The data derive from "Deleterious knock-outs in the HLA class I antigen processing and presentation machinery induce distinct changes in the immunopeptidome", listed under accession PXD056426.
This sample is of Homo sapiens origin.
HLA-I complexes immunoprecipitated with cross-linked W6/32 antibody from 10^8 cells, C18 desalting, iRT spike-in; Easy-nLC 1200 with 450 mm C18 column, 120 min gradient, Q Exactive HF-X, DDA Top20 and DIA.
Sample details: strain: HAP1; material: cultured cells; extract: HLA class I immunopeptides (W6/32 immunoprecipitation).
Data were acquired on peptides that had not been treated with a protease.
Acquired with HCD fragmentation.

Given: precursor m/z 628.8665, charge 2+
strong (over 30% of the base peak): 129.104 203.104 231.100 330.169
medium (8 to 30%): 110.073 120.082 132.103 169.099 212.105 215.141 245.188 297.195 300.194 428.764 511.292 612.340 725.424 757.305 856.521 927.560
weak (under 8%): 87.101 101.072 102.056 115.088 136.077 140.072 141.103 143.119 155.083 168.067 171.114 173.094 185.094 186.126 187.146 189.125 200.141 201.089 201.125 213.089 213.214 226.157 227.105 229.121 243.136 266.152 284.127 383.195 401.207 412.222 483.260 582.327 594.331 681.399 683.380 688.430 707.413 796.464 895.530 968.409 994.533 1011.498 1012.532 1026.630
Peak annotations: {"y1 +L": 132.103, "y2 +L": 245.188, "y6": 688.430, "y8 +PA": 856.521, "y8^2+": 428.764, "y9 +A": 927.560, "y10 +V": 1026.630, "b2 +TE": 231.100, "b3 +V": 330.169, "b4 +A": 401.207, "b10": 1012.532, "b2-18": 213.089, "b4-18": 383.195, "b10-18": 994.533, "a2": 203.104, "AP-28 internal": 141.103, "VA-28 internal": 143.119, "AP internal": 169.099, "VA internal": 171.114, "TL-28 internal": 187.146, "AK internal": 200.141, "VT internal": 201.125, "TL internal": 215.141, "EV internal": 229.121, "PAK internal": 297.195, "PAKD internal": 412.222, "PAKDV internal": 511.292, "PAKDVT internal": 612.340, "imm E": 102.056}
Ranking: {"TEVAPAKDVTLL": "99%"}
Modified residues: none | Intensity explained: 59% | Bond coverage: 6 of 11 | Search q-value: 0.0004 | Protein: Microtubule-associated protein 4 (MAP4, P27816) | Location: 340-351